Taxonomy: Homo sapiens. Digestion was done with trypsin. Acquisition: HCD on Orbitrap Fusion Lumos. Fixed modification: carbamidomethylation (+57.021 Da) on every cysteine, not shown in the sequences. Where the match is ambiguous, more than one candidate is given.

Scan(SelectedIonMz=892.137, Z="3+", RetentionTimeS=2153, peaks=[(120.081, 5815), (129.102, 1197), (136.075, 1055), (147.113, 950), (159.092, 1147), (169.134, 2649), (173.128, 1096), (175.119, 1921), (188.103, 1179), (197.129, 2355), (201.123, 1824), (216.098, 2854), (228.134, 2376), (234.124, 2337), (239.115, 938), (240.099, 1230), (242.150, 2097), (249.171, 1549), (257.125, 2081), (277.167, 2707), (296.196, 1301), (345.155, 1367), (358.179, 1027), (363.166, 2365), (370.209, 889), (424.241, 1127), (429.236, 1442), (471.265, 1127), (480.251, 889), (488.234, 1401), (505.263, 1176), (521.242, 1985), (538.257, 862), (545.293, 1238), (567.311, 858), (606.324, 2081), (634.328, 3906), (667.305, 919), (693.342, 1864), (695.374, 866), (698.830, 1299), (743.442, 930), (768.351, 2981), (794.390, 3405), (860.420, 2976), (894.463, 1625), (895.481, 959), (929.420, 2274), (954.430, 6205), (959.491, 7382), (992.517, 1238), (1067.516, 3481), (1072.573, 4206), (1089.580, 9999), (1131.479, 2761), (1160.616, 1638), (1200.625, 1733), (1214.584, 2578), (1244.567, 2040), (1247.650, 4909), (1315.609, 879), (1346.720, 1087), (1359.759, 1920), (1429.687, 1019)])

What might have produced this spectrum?
LPM(ox)LYPEVIQQVSAPVVTSTTQEK
Posterior probability: 0.99
Lower-ranked matches: none

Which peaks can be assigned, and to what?
147.113  y1
505.263  y4
693.342  y6
794.390  y7
992.517  y9
1089.580  y10
545.293  y10^2
1160.616  y11
1247.650  y12
1346.720  y13
358.179  b3
471.265  b4
634.328  b5
860.420  b7
959.491  b8
1072.573  b9
1200.625  b10
129.102  y1-H2O
488.234  y4-NH3
296.196  int. PVV
370.209  int. IQQ
521.242  int. PM(ox)LY
567.311  int. PEVIQ
695.374  int. PEVIQQ
136.075  imm(Y)

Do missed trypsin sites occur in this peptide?
There are none.

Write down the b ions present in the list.
b3, b4, b5, b7, b8, b9 and b10.

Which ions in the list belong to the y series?
y1, y4, y6, y7, y9, y10, y11, y12 and y13.